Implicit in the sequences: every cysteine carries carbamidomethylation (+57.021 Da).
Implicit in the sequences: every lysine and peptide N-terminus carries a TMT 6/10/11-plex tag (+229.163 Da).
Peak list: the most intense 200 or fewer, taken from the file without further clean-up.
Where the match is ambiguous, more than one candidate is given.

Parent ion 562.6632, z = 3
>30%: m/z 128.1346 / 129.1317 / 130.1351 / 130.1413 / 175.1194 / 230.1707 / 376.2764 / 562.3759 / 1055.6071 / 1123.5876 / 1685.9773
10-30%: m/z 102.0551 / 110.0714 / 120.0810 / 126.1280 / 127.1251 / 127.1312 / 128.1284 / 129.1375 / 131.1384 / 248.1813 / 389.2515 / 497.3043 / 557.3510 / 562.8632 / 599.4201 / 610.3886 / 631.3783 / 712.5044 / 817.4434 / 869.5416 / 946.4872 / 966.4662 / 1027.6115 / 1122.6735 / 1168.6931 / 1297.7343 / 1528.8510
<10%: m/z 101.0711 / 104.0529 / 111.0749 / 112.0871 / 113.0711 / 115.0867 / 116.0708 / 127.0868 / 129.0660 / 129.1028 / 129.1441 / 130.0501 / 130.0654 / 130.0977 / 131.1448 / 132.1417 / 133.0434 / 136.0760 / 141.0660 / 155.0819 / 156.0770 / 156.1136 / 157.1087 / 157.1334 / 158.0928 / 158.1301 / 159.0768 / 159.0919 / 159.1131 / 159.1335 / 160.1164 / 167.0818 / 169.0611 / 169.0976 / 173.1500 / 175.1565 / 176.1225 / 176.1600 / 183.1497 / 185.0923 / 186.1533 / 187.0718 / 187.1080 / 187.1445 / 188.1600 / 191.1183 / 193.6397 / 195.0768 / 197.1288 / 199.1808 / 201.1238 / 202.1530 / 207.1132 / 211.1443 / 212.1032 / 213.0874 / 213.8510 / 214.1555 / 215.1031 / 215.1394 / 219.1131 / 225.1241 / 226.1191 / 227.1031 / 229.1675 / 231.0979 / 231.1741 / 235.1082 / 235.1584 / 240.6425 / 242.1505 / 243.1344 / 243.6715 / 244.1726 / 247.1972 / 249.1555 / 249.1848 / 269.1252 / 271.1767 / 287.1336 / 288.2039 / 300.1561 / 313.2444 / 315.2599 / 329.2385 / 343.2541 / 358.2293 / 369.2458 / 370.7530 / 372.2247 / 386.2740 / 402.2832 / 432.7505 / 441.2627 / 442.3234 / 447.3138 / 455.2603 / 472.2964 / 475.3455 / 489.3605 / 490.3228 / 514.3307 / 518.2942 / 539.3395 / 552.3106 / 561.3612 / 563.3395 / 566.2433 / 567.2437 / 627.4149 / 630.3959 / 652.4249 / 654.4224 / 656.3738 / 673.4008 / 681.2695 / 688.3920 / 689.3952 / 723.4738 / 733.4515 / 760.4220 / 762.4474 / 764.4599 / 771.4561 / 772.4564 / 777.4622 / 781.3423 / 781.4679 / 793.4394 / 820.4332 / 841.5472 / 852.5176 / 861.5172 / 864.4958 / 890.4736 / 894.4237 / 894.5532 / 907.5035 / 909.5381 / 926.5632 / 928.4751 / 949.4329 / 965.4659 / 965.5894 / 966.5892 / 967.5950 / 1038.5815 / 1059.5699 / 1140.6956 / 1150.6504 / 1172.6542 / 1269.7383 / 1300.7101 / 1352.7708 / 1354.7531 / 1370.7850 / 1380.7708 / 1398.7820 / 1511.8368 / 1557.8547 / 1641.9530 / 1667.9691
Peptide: RQLLEGELETLR (99%)
PTMs: only the fixed ones | Chemical formula: C70[13C]4H129N20[15N]O23 | Precursor mass error: +0.2 ppm | Share of listed intensity explained: 57% | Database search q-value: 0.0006 | Source protein: Periplakin (PPL, O60437) | Measured neutral mass: 1684.968 Da | Residues the ladder does not order: none
Matched peaks: 175.1194 = y1, 288.2039 = y2, 389.2515 = y3, 518.2942 = y4, 631.3783 = y5, 760.4220 = y6, 817.4434 = y7, 946.4872 = y8, 1059.5699 = y9, 1172.6542 = y10, 1300.7101 = y11, 386.2740 = b1, 193.6397 = b1^2, 514.3307 = b2, 627.4149 = b3, 370.7530 = b4^2, 869.5416 = b5, 926.5632 = b6, 1055.6071 = b7, 1168.6931 = b8, 1297.7343 = b9, 1398.7820 = b10, 157.1087 = y1-H2O, 158.0928 = y1-NH3, 271.1767 = y2-NH3, 372.2247 = y3-NH3, 928.4751 = y8-H2O, 497.3043 = b2-NH3, 249.1555 = b2-NH3^2, 610.3886 = b3-NH3, 723.4738 = b4-NH3, 852.5176 = b5-NH3, 909.5381 = b6-NH3, 1038.5815 = b7-NH3, 1380.7708 = b10-H2O, 599.4201 = a3, 841.5472 = a5, 1027.6115 = a7, 1140.6956 = a8, 1269.7383 = a9, 1370.7850 = a10, 1685.9773 = parent, 300.1561 = internal-LEG, 101.0711 = Imm-Q, 102.0551 = Imm-E, 112.0871 = Imm-R-NH3, 230.1707 = whole tag, 126.1280 = reporter ion, 127.1251 = reporter ion, 127.1312 = reporter ion, 128.1284 = reporter ion, 128.1346 = reporter ion, 129.1317 = reporter ion, 129.1375 = reporter ion, 129.1441 = reporter ion, 130.1351 = reporter ion, 130.1413 = reporter ion, 131.1384 = reporter ion, 131.1448 = reporter ion, 132.1417 = reporter ion iso1, 176.1225 = y1 iso1, 231.1741 = whole tag iso1

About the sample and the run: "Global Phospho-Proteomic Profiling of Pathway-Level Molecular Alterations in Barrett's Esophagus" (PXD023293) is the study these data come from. Source organism: Homo sapiens. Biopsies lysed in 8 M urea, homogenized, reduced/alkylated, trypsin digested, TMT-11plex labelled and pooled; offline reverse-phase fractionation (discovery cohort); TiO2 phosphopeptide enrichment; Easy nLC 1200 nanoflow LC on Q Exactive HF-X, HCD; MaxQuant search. Experimental condition: material: esophageal biopsy; multiplexed: Barrett's esophagus, paired adjacent normal and non-Barrett's control biopsies. Proteolytic enzyme: trypsin. MS instrument: Q Exactive HF-X. Multiply charged fragments may be listed at their singly charged m/z, since the data were charge-deconvoluted.